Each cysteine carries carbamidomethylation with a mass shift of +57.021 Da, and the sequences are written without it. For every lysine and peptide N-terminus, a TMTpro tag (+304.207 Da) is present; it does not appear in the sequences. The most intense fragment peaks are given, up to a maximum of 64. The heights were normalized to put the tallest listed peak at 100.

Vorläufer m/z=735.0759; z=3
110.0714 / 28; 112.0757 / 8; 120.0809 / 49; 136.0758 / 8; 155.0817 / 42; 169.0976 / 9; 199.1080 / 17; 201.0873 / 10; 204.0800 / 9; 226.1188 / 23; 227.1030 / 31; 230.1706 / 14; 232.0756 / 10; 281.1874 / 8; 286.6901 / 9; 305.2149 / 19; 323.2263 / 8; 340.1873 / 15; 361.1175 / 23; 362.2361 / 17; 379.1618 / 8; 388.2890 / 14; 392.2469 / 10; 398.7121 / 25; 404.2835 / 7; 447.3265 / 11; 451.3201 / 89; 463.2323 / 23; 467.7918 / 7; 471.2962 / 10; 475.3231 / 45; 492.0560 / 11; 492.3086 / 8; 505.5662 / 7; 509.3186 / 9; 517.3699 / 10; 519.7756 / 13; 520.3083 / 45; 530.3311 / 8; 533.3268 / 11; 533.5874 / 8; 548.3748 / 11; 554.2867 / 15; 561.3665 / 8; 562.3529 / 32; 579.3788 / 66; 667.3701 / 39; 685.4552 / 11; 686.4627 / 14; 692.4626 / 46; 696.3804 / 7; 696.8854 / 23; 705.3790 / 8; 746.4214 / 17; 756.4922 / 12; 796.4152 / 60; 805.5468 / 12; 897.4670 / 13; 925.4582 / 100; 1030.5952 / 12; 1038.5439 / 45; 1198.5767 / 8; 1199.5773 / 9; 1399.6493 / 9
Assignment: SQFEELCAELLQK
Est. probability: 0.90
PTMs: only the fixed ones; Theoretical neutral mass: 2202.1852 Da; Mass error: +9.4 ppm; Source protein: Heat shock protein 105 kDa (HSPH1, Q92598); Protein's organism: Homo sapiens; Observed mass: 2202.206 Da; Residues the ladder does not order: A8-E9
Ion assignments:
110.0714 / 28 <?>; 112.0757 / 8 <?>; 120.0809 / 49 <immonium F>; 136.0758 / 8 <?>; 155.0817 / 42 <?>; 169.0976 / 9 <?>; 199.1080 / 17 <?>; 201.0873 / 10 <int. AE>; 204.0800 / 9 <int. CA-CO>; 226.1188 / 23 <?>; 227.1030 / 31 <?>; 230.1706 / 14 <?>; 232.0756 / 10 <int. CA>; 281.1874 / 8 <?>; 286.6901 / 9 <?>; 305.2149 / 19 <intact tag>; 323.2263 / 8 <?>; 340.1873 / 15 <?>; 361.1175 / 23 <int. CAE>; 362.2361 / 17 <?>; 379.1618 / 8 <?>; 388.2890 / 14 <?>; 392.2469 / 10 <b1>; 398.7121 / 25 <?>; 404.2835 / 7 <?>; 447.3265 / 11 <?>; 451.3201 / 89 <y1>; 463.2323 / 23 <?>; 467.7918 / 7 <?>; 471.2962 / 10 <?>; 475.3231 / 45 <?>; 492.0560 / 11 <?>; 492.3086 / 8 <a2>; 505.5662 / 7 <?>; 509.3186 / 9 <?>; 517.3699 / 10 <?>; 519.7756 / 13 <?>; 520.3083 / 45 <b2>; 530.3311 / 8 <?>; 533.3268 / 11 <?>; 533.5874 / 8 <?>; 548.3748 / 11 <?>; 554.2867 / 15 <?>; 561.3665 / 8 <y2-H2O>; 562.3529 / 32 <y2-NH3>; 579.3788 / 66 <y2>; 667.3701 / 39 <b3>; 685.4552 / 11 <?>; 686.4627 / 14 <?>; 692.4626 / 46 <y3>; 696.3804 / 7 <?>; 696.8854 / 23 <?>; 705.3790 / 8 <?>; 746.4214 / 17 <?>; 756.4922 / 12 <?>; 796.4152 / 60 <b4>; 805.5468 / 12 <y4>; 897.4670 / 13 <y12-H2O++>; 925.4582 / 100 <b5>; 1030.5952 / 12 <?>; 1038.5439 / 45 <b6>; 1198.5767 / 8 <b7>; 1199.5773 / 9 <b7 iso1>; 1399.6493 / 9 <?>

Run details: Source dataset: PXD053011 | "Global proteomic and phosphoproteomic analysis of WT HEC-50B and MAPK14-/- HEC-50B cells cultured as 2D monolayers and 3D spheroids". Organism: Homo sapiens. Experimental condition: strain: HEC-50B; material: cells; time: 12 days culture; extract: phosphopeptides (Fe-NTA enrichment); mixed conditions: wild type and MAPK14 knockout, 2D monolayer and 3D spheroid; fraction: 3. The sample was digested using trypsin. Instrument and fragmentation method: Orbitrap Exploris 480, HCD.